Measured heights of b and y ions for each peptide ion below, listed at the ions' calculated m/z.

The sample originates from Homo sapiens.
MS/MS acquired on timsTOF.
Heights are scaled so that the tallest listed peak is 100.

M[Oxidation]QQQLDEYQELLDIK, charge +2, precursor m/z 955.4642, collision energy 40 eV
260.197 94 y2
276.101 73 b2
375.224 49 y3
404.160 72 b3
488.308 79 y4
532.218 63 b4
601.392 79 y5
645.302 37 b5
730.435 71 y6
760.329 49 b6
858.493 60 y7
889.372 37 b7
1021.556 46 y8
1052.435 47 b8
1150.599 32 y9
1180.494 40 b9
1265.626 100 y10
1309.536 26 b10
1378.710 26 y11
1422.621 8 b11
1506.769 41 y12
1535.705 19 b12
1634.827 64 y13

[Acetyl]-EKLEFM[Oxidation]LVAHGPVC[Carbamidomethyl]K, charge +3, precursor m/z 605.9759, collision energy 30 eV
300.155 100 b2
307.143 49 y2
345.179 24 b5 2+
503.265 34 y4
542.282 31 b4
637.823 58 y11 2+
697.345 49 y6
702.344 46 y12 2+
758.886 55 y13 2+
768.382 56 y7
836.386 27 b6
980.535 40 y9
1048.538 27 b8
1119.575 14 b9

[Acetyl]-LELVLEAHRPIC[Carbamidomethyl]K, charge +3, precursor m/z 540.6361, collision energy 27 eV
285.145 19 b2
398.229 31 b3
497.297 30 b4
505.764 45 y8 2+
517.280 37 y4
552.314 38 b9 2+
562.306 57 y9 2+
611.840 48 y10 2+
668.382 100 y11 2+
673.381 59 y5
732.903 39 y12 2+
810.440 21 y6
881.477 22 y7
1010.520 26 y8
1335.757 16 y11

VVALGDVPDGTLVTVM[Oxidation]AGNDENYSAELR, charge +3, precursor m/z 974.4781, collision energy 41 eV
270.181 37 b3
488.283 49 y4
575.315 43 y5
738.378 42 y6
852.421 47 y7
981.464 100 y8
1236.683 68 b13
1362.145 14 y26 2+

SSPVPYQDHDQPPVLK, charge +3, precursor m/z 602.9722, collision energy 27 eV
456.318 60 y4
553.371 81 y5
681.429 43 y6
718.862 100 y12 2+
768.396 45 y13 2+
816.923 99 y14 2+
933.515 61 y8
1176.601 65 y10

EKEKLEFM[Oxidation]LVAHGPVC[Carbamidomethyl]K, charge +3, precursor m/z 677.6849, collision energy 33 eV
307.143 57 y2
384.695 91 y7 2+
503.265 62 y4
515.282 52 b4
560.286 100 y5
582.802 63 b9 2+
667.855 90 b11 2+
697.345 34 y6
702.344 93 y12 2+
758.886 74 y13 2+
768.382 37 y7
822.934 55 y14 2+
862.956 45 b15 2+
867.451 42 y8
980.535 64 y9
1164.597 41 b9

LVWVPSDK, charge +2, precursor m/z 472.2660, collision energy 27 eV
262.140 5 y2
349.172 8 y3
399.239 11 b3
446.225 100 y4
498.307 3 b4
545.293 26 y5
731.372 37 y6
830.441 13 y7